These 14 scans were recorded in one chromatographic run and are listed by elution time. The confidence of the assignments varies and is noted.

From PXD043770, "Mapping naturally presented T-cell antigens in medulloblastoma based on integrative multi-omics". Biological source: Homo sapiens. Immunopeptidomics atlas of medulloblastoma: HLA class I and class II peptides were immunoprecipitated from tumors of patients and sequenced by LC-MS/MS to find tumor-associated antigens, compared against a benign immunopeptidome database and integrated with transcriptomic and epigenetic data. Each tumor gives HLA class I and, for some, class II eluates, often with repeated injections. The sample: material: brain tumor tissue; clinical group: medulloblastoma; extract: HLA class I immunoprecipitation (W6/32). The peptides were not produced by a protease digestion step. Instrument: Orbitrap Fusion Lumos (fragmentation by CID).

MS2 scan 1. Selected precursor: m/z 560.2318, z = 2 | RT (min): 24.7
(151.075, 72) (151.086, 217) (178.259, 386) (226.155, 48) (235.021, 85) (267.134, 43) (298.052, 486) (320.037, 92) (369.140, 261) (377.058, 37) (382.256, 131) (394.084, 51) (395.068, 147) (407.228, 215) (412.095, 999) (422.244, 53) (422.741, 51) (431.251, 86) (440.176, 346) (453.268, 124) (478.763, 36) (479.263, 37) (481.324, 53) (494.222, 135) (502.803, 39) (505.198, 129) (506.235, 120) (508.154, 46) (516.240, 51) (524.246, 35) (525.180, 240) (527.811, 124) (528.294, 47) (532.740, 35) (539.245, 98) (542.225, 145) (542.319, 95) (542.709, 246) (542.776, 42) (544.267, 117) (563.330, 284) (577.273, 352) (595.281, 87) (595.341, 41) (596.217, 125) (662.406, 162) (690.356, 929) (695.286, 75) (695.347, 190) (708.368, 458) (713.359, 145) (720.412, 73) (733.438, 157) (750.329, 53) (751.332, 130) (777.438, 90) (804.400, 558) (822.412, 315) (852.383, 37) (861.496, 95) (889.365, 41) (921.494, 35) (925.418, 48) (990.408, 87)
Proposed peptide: no confident match

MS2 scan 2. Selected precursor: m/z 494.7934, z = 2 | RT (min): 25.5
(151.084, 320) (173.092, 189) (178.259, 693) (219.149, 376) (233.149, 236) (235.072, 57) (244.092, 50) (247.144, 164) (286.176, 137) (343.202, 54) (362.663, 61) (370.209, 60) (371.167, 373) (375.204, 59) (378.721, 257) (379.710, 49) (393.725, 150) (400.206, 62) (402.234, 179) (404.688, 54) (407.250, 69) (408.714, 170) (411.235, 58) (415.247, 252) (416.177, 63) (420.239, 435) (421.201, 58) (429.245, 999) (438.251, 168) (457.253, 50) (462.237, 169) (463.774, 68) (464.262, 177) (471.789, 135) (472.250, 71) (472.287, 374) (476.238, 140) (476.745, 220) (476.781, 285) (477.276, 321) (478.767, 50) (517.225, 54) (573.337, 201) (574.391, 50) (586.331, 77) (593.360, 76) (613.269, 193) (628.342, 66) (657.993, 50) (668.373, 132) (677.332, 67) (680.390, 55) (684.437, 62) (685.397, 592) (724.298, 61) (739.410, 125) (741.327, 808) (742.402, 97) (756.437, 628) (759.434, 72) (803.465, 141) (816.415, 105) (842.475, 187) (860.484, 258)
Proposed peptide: KTREAVATL
Match confidence: 95%
Chemical formula: C42H77N13O14; Cleavages seen: 6 of 8; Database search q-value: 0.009; Protein: Cohesin subunit SA-1 (STAG1, Q8WVM7); Stretches of unproven order: R3-A5
Annotation:
(151.084, 320)(unknown) (173.092, 189)(unknown) (178.259, 693)(unknown) (219.149, 376)(unknown) (233.149, 236)(y2+) (235.072, 57)(unknown) (244.092, 50)(unknown) (247.144, 164)(unknown) (286.176, 137)(y3-H2O+) (343.202, 54)(b6++) (362.663, 61)(unknown) (370.209, 60)(b7-NH3++) (371.167, 373)(unknown) (375.204, 59)(unknown) (378.721, 257)(b7++) (379.710, 49)(unknown) (393.725, 150)(unknown) (400.206, 62)(unknown) (402.234, 179)(unknown) (404.688, 54)(unknown) (407.250, 69)(unknown) (408.714, 170)(unknown) (411.235, 58)(unknown) (415.247, 252)(unknown) (416.177, 63)(unknown) (420.239, 435)(b8-H2O++) (421.201, 58)(unknown) (429.245, 999)(b8++) (438.251, 168)(unknown) (457.253, 50)(unknown) (462.237, 169)(unknown) (463.774, 68)(unknown) (464.262, 177)(unknown) (471.789, 135)(unknown) (472.250, 71)(unknown) (472.287, 374)(unknown) (476.238, 140)(unknown) (476.745, 220)(unknown) (476.781, 285)(unknown) (477.276, 321)(unknown) (478.767, 50)(unknown) (517.225, 54)(unknown) (573.337, 201)(unknown) (574.391, 50)(unknown) (586.331, 77)(b5+) (593.360, 76)(unknown) (613.269, 193)(unknown) (628.342, 66)(unknown) (657.993, 50)(unknown) (668.373, 132)(b6-NH3+) (677.332, 67)(unknown) (680.390, 55)(unknown) (684.437, 62)(unknown) (685.397, 592)(b6+) (724.298, 61)(unknown) (739.410, 125)(b7-NH3+) (741.327, 808)(unknown) (742.402, 97)(y7-NH3+) (756.437, 628)(b7+) (759.434, 72)(y7+) (803.465, 141)(unknown) (816.415, 105)(unknown) (842.475, 187)(y8-H2O+) (860.484, 258)(y8+)

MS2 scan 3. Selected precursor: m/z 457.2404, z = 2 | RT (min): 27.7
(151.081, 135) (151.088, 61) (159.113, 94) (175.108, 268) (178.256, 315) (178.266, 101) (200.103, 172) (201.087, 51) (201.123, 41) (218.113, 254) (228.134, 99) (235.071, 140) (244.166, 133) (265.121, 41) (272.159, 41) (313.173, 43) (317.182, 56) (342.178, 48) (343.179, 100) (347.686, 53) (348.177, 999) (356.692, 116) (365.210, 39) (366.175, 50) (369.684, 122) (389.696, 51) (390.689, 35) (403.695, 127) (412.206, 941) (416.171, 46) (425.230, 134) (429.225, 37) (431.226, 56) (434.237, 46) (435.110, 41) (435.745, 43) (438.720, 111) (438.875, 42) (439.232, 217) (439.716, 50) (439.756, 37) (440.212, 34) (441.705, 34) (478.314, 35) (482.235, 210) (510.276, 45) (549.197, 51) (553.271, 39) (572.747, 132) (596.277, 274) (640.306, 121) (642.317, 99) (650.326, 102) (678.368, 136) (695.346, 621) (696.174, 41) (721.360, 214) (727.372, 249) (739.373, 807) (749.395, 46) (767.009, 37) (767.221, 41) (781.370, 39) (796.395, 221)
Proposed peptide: SVTHQSVGV
Match confidence: 85%
Chemical formula: C38H64N12O14; Cleavages seen: 5 of 8; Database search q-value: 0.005; Protein: E3 ubiquitin-protein ligase HERC2 (HERC2, O95714); Stretches of unproven order: S1-V2, T3-Q5
Annotation:
(151.081, 135)(unknown) (151.088, 61)(unknown) (159.113, 94)(a2+) (175.108, 268)(y2+) (178.256, 315)(unknown) (178.266, 101)(unknown) (200.103, 172)(unknown) (201.087, 51)(unknown) (201.123, 41)(unknown) (218.113, 254)(unknown) (228.134, 99)(unknown) (235.071, 140)(unknown) (244.166, 133)(unknown) (265.121, 41)(unknown) (272.159, 41)(unknown) (313.173, 43)(unknown) (317.182, 56)(unknown) (342.178, 48)(unknown) (343.179, 100)(unknown) (347.686, 53)(unknown) (348.177, 999)(unknown) (356.692, 116)(unknown) (365.210, 39)(unknown) (366.175, 50)(unknown) (369.684, 122)(unknown) (389.696, 51)(b8-H2O++) (390.689, 35)(unknown) (403.695, 127)(unknown) (412.206, 941)(unknown) (416.171, 46)(unknown) (425.230, 134)(unknown) (429.225, 37)(unknown) (431.226, 56)(unknown) (434.237, 46)(unknown) (435.110, 41)(unknown) (435.745, 43)(unknown) (438.720, 111)(unknown) (438.875, 42)(unknown) (439.232, 217)(unknown) (439.716, 50)(unknown) (439.756, 37)(unknown) (440.212, 34)(unknown) (441.705, 34)(unknown) (478.314, 35)(unknown) (482.235, 210)(unknown) (510.276, 45)(unknown) (549.197, 51)(unknown) (553.271, 39)(b5+) (572.747, 132)(unknown) (596.277, 274)(unknown) (640.306, 121)(b6+) (642.317, 99)(unknown) (650.326, 102)(unknown) (678.368, 136)(unknown) (695.346, 621)(unknown) (696.174, 41)(unknown) (721.360, 214)(b7-H2O+) (727.372, 249)(y7+) (739.373, 807)(b7+) (749.395, 46)(unknown) (767.009, 37)(unknown) (767.221, 41)(unknown) (781.370, 39)(unknown) (796.395, 221)(b8+)

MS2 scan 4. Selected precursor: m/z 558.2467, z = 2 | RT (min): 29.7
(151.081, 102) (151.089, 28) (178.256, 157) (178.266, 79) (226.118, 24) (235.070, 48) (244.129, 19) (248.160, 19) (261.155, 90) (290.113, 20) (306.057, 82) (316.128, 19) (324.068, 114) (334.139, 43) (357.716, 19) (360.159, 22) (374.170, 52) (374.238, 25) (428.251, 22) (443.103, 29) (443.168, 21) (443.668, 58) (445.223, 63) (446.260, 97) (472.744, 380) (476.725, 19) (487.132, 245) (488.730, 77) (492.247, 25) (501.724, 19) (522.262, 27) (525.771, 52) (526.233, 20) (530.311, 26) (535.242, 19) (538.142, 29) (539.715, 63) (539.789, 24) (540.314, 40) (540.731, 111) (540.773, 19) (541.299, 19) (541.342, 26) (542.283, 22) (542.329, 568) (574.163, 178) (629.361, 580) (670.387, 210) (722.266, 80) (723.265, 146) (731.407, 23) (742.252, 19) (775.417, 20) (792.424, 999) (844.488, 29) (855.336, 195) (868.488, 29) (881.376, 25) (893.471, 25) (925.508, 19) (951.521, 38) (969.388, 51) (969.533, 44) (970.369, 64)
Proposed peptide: not identified

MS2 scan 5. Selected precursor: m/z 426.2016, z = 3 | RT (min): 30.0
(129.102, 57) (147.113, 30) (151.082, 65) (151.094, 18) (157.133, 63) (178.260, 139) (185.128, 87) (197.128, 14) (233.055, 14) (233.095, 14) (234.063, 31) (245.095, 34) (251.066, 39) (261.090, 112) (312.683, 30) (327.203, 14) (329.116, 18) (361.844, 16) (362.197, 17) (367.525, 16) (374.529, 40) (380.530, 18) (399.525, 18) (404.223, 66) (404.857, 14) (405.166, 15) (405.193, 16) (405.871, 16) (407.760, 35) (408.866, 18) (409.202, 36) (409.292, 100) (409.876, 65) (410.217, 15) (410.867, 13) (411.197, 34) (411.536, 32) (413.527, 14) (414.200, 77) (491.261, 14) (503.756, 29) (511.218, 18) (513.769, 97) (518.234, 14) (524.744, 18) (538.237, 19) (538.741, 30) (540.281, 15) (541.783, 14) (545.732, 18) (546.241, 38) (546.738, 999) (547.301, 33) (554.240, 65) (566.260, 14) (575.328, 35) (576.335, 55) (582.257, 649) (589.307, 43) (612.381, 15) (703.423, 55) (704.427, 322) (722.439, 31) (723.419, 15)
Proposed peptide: unidentified

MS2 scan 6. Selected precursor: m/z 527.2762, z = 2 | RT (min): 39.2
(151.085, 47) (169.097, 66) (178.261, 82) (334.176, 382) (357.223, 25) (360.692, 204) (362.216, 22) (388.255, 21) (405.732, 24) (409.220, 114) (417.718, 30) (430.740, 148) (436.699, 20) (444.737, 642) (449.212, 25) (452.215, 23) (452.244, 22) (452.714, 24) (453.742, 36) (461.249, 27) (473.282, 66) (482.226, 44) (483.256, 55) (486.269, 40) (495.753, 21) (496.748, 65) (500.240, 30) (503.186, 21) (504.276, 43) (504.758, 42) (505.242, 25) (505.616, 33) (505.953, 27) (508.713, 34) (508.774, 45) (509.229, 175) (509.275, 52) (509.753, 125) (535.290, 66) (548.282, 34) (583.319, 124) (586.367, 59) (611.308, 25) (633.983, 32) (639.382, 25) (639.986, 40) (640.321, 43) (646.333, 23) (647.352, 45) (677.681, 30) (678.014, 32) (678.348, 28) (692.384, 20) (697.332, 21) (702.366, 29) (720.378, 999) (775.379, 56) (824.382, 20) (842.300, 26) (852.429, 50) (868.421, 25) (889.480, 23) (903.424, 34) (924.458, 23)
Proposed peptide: RSLPEHPAF
Match confidence: 90%
Chemical formula: C48H72N14O13; Cleavages seen: 5 of 8; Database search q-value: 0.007; Stretches of unproven order: R1-L3, P4-E5
Annotation:
(151.085, 47)(unknown) (169.097, 66)(internal PA) (178.261, 82)(unknown) (334.176, 382)(y3+) (357.223, 25)(b3+) (360.692, 204)(b6++) (362.216, 22)(unknown) (388.255, 21)(unknown) (405.732, 24)(unknown) (409.220, 114)(b7++) (417.718, 30)(unknown) (430.740, 148)(unknown) (436.699, 20)(unknown) (444.737, 642)(b8++) (449.212, 25)(unknown) (452.215, 23)(unknown) (452.244, 22)(unknown) (452.714, 24)(unknown) (453.742, 36)(unknown) (461.249, 27)(unknown) (473.282, 66)(unknown) (482.226, 44)(unknown) (483.256, 55)(unknown) (486.269, 40)(unknown) (495.753, 21)(unknown) (496.748, 65)(unknown) (500.240, 30)(unknown) (503.186, 21)(unknown) (504.276, 43)(unknown) (504.758, 42)(unknown) (505.242, 25)(unknown) (505.616, 33)(unknown) (505.953, 27)(unknown) (508.713, 34)(unknown) (508.774, 45)(unknown) (509.229, 175)(unknown) (509.275, 52)(unknown) (509.753, 125)(unknown) (535.290, 66)(unknown) (548.282, 34)(unknown) (583.319, 124)(b5+) (586.367, 59)(unknown) (611.308, 25)(unknown) (633.983, 32)(unknown) (639.382, 25)(unknown) (639.986, 40)(unknown) (640.321, 43)(unknown) (646.333, 23)(unknown) (647.352, 45)(unknown) (677.681, 30)(unknown) (678.014, 32)(unknown) (678.348, 28)(unknown) (692.384, 20)(a6+) (697.332, 21)(y6+) (702.366, 29)(b6-H2O+) (720.378, 999)(b6+) (775.379, 56)(unknown) (824.382, 20)(unknown) (842.300, 26)(unknown) (852.429, 50)(unknown) (868.421, 25)(unknown) (889.480, 23)(unknown) (903.424, 34)(unknown) (924.458, 23)(unknown)

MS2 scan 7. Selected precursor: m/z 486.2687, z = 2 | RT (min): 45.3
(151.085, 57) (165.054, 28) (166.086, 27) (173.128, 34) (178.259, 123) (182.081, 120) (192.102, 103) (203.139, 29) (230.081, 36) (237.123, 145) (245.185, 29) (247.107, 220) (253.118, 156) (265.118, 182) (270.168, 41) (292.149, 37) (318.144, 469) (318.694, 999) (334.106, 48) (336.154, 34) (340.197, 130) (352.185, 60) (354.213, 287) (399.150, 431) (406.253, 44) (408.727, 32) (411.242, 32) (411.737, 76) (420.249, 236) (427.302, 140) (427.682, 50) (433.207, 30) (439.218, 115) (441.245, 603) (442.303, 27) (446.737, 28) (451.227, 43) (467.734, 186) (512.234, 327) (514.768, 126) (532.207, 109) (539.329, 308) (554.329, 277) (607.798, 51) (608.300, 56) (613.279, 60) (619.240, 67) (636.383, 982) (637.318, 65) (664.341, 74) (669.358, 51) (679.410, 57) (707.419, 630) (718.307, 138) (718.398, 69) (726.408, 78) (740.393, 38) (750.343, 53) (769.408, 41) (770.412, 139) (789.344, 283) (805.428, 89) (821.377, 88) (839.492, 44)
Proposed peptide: YTAPPGPRL
Match confidence: 75%
Annotation:
(151.085, 57)(unknown) (165.054, 28)(unknown) (166.086, 27)(unknown) (173.128, 34)(unknown) (178.259, 123)(unknown) (182.081, 120)(unknown) (192.102, 103)(unknown) (203.139, 29)(unknown) (230.081, 36)(unknown) (237.123, 145)(a2+) (245.185, 29)(unknown) (247.107, 220)(b2-H2O+) (253.118, 156)(unknown) (265.118, 182)(b2+) (270.168, 41)(y5++) (292.149, 37)(unknown) (318.144, 469)(b3-H2O+) (318.694, 999)(y6++) (334.106, 48)(unknown) (336.154, 34)(b3+) (340.197, 130)(unknown) (352.185, 60)(unknown) (354.213, 287)(y7++) (399.150, 431)(unknown) (406.253, 44)(unknown) (408.727, 32)(unknown) (411.242, 32)(unknown) (411.737, 76)(unknown) (420.249, 236)(unknown) (427.302, 140)(unknown) (427.682, 50)(unknown) (433.207, 30)(b4+) (439.218, 115)(unknown) (441.245, 603)(unknown) (442.303, 27)(unknown) (446.737, 28)(unknown) (451.227, 43)(unknown) (467.734, 186)(unknown) (512.234, 327)(unknown) (514.768, 126)(unknown) (532.207, 109)(unknown) (539.329, 308)(y5+) (554.329, 277)(unknown) (607.798, 51)(unknown) (608.300, 56)(unknown) (613.279, 60)(unknown) (619.240, 67)(unknown) (636.383, 982)(y6+) (637.318, 65)(unknown) (664.341, 74)(unknown) (669.358, 51)(unknown) (679.410, 57)(unknown) (707.419, 630)(y7+) (718.307, 138)(unknown) (718.398, 69)(unknown) (726.408, 78)(unknown) (740.393, 38)(unknown) (750.343, 53)(unknown) (769.408, 41)(unknown) (770.412, 139)(unknown) (789.344, 283)(unknown) (805.428, 89)(unknown) (821.377, 88)(unknown) (839.492, 44)(unknown)
Probably mixed in: ETADITHAL (2+, m/z 485.75): 203.139 is y2+, 340.197 is y3+, 441.245 is y4+, 554.329 is y5+, 669.358 is y6+, 740.393 is y7+

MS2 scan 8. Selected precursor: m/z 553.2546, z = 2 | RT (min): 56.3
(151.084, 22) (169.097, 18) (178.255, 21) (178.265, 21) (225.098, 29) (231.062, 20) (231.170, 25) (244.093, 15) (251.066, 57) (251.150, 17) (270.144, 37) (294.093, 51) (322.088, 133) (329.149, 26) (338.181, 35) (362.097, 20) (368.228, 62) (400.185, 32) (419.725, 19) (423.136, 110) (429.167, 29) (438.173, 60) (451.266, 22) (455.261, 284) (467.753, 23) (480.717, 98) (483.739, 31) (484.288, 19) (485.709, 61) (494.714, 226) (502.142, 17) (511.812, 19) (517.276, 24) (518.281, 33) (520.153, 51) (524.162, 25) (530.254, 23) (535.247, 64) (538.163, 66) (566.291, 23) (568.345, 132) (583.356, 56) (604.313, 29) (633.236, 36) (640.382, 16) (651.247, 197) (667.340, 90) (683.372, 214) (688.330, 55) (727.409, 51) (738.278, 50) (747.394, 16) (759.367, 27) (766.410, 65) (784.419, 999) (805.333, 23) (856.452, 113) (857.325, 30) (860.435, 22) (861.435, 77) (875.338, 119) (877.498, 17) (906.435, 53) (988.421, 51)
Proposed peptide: unassigned

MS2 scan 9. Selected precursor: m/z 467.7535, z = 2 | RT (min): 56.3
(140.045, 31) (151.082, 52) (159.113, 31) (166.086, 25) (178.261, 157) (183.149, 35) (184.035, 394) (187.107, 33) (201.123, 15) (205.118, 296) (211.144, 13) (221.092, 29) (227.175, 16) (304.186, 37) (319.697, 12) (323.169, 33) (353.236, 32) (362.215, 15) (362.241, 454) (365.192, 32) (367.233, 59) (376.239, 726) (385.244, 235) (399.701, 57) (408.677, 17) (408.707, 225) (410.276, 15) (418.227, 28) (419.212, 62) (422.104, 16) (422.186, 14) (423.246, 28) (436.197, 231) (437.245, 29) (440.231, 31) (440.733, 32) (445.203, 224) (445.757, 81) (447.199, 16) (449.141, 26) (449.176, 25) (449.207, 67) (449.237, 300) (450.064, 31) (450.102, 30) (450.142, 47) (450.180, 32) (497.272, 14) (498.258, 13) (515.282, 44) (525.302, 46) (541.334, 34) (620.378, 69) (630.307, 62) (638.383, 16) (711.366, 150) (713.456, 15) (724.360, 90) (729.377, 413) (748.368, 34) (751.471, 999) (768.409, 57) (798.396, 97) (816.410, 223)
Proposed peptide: PLPEHGVSV
Match confidence: 25%
Annotation:
(140.045, 31)(unknown) (151.082, 52)(unknown) (159.113, 31)(unknown) (166.086, 25)(unknown) (178.261, 157)(unknown) (183.149, 35)(a2+) (184.035, 394)(unknown) (187.107, 33)(y2-H2O+) (201.123, 15)(unknown) (205.118, 296)(y2+) (211.144, 13)(b2+) (221.092, 29)(unknown) (227.175, 16)(unknown) (304.186, 37)(y3+) (319.697, 12)(unknown) (323.169, 33)(unknown) (353.236, 32)(unknown) (362.215, 15)(unknown) (362.241, 454)(unknown) (365.192, 32)(unknown) (367.233, 59)(unknown) (376.239, 726)(unknown) (385.244, 235)(unknown) (399.701, 57)(unknown) (408.677, 17)(unknown) (408.707, 225)(unknown) (410.276, 15)(unknown) (418.227, 28)(unknown) (419.212, 62)(unknown) (422.104, 16)(unknown) (422.186, 14)(unknown) (423.246, 28)(unknown) (436.197, 231)(unknown) (437.245, 29)(unknown) (440.231, 31)(unknown) (440.733, 32)(unknown) (445.203, 224)(unknown) (445.757, 81)(unknown) (447.199, 16)(unknown) (449.141, 26)(unknown) (449.176, 25)(unknown) (449.207, 67)(unknown) (449.237, 300)(unknown) (450.064, 31)(unknown) (450.102, 30)(unknown) (450.142, 47)(unknown) (450.180, 32)(unknown) (497.272, 14)(unknown) (498.258, 13)(unknown) (515.282, 44)(unknown) (525.302, 46)(unknown) (541.334, 34)(unknown) (620.378, 69)(unknown) (630.307, 62)(unknown) (638.383, 16)(unknown) (711.366, 150)(unknown) (713.456, 15)(unknown) (724.360, 90)(y7+) (729.377, 413)(unknown) (748.368, 34)(unknown) (751.471, 999)(unknown) (768.409, 57)(unknown) (798.396, 97)(unknown) (816.410, 223)(unknown)

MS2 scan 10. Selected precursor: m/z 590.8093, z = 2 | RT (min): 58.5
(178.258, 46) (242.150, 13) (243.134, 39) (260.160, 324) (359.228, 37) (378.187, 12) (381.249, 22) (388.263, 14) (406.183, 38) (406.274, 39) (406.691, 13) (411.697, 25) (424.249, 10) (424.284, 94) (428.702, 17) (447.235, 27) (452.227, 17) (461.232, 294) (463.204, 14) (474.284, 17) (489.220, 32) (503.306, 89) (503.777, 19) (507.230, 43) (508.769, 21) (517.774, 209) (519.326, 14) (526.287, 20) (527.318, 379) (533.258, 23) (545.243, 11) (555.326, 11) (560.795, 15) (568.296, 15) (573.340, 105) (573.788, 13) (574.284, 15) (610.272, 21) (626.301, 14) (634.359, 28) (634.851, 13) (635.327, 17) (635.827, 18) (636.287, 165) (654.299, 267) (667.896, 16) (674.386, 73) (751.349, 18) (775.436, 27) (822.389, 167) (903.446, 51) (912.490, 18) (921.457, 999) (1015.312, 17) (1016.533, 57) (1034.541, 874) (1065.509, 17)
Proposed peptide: no reliable match

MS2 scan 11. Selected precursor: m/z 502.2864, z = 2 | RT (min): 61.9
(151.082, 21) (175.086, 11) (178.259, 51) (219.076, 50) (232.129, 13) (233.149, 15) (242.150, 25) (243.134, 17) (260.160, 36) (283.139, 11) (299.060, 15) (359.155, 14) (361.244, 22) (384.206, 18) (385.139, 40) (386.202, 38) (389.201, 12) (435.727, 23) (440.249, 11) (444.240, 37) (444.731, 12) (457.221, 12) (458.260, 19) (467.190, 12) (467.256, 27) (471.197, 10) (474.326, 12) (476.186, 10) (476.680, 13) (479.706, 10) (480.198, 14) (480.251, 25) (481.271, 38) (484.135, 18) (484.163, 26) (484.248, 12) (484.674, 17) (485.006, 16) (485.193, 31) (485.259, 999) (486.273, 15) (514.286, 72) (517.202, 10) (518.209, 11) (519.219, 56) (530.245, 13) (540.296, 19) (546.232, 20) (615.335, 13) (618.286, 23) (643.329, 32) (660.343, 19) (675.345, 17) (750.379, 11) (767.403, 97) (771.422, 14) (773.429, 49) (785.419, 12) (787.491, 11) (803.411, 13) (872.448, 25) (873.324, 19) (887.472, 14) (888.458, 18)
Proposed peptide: DTAEIIKTL
Match confidence: 35%
Could also be: LASEELKTL (prob. 10%)
Annotation for the first candidate:
(151.082, 21)(unknown) (175.086, 11)(unknown) (178.259, 51)(unknown) (219.076, 50)(unknown) (232.129, 13)(unknown) (233.149, 15)(y2+) (242.150, 25)(unknown) (243.134, 17)(unknown) (260.160, 36)(unknown) (283.139, 11)(unknown) (299.060, 15)(unknown) (359.155, 14)(unknown) (361.244, 22)(y3+) (384.206, 18)(unknown) (385.139, 40)(unknown) (386.202, 38)(unknown) (389.201, 12)(unknown) (435.727, 23)(unknown) (440.249, 11)(unknown) (444.240, 37)(unknown) (444.731, 12)(unknown) (457.221, 12)(unknown) (458.260, 19)(unknown) (467.190, 12)(unknown) (467.256, 27)(unknown) (471.197, 10)(unknown) (474.326, 12)(y4+) (476.186, 10)(unknown) (476.680, 13)(unknown) (479.706, 10)(unknown) (480.198, 14)(unknown) (480.251, 25)(unknown) (481.271, 38)(unknown) (484.135, 18)(unknown) (484.163, 26)(unknown) (484.248, 12)(unknown) (484.674, 17)(unknown) (485.006, 16)(unknown) (485.193, 31)(unknown) (485.259, 999)(unknown) (486.273, 15)(unknown) (514.286, 72)(unknown) (517.202, 10)(unknown) (518.209, 11)(unknown) (519.219, 56)(unknown) (530.245, 13)(b5+) (540.296, 19)(unknown) (546.232, 20)(unknown) (615.335, 13)(a6+) (618.286, 23)(unknown) (643.329, 32)(b6+) (660.343, 19)(unknown) (675.345, 17)(unknown) (750.379, 11)(unknown) (767.403, 97)(unknown) (771.422, 14)(b7+) (773.429, 49)(unknown) (785.419, 12)(unknown) (787.491, 11)(y7+) (803.411, 13)(unknown) (872.448, 25)(unknown) (873.324, 19)(unknown) (887.472, 14)(unknown) (888.458, 18)(unknown)

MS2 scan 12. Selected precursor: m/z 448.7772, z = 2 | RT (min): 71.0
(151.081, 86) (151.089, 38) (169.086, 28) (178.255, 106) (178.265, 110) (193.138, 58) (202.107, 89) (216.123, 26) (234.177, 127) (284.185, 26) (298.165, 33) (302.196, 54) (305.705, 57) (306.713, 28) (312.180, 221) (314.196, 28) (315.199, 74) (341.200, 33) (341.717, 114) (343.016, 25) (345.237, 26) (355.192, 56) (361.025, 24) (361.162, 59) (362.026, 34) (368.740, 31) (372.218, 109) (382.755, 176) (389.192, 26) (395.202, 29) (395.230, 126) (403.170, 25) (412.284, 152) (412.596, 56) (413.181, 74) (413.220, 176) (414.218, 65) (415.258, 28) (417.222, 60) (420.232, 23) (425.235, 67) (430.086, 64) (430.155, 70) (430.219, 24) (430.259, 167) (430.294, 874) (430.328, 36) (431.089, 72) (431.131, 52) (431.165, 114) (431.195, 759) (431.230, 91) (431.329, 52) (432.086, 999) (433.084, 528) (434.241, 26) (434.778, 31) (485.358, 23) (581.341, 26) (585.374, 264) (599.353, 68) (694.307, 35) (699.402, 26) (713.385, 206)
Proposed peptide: unidentified

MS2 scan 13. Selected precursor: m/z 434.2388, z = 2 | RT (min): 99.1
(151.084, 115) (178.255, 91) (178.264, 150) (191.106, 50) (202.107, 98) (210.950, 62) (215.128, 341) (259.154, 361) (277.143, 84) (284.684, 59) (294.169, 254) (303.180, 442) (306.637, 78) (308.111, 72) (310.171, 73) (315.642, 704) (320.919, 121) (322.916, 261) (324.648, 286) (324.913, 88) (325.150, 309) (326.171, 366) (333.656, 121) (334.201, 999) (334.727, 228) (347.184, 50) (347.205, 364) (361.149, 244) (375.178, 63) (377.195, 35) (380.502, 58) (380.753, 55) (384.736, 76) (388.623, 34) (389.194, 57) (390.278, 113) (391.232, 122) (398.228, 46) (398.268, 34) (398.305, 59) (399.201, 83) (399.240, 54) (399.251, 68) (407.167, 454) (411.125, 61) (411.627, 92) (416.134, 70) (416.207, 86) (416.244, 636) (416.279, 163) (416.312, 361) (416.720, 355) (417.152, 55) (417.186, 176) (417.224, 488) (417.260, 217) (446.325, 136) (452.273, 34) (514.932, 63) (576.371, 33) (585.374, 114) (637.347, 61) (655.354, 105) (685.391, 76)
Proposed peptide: no confident match

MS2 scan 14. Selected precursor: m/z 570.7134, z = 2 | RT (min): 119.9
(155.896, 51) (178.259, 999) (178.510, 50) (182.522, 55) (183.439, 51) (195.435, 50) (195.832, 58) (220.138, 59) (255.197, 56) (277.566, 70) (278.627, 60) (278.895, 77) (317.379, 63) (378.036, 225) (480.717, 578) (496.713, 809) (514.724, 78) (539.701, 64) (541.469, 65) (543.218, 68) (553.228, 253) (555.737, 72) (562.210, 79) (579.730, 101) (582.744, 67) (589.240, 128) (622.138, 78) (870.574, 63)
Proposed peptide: not identified